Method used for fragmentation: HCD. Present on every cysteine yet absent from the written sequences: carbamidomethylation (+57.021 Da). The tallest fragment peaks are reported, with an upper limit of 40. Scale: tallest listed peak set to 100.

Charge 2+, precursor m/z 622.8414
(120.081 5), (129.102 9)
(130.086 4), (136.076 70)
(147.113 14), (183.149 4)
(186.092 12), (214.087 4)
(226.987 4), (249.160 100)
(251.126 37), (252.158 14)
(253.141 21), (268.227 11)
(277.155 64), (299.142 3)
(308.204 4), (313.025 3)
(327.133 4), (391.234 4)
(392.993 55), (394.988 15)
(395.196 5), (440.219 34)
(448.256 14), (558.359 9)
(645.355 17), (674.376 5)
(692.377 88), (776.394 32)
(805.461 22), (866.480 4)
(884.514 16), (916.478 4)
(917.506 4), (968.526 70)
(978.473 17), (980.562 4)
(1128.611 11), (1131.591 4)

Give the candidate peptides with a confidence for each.
* LYYLPFGPFK, confident, 99%

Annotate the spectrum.
120.08: immonium F
129.10: y1-H2O
130.09: y1-NH3
136.08: immonium Y
147.11: y1
249.16: a2
277.16: b2
299.14: int(YY-CO)
327.13: int(YY)
391.23: y3
440.22: b3
448.26: y4
692.38: y6
805.46: y7
968.53: y8
1131.59: y9

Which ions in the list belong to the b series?
b2 and b3.

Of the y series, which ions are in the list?
y1, y3, y4, y6, y7, y8 and y9.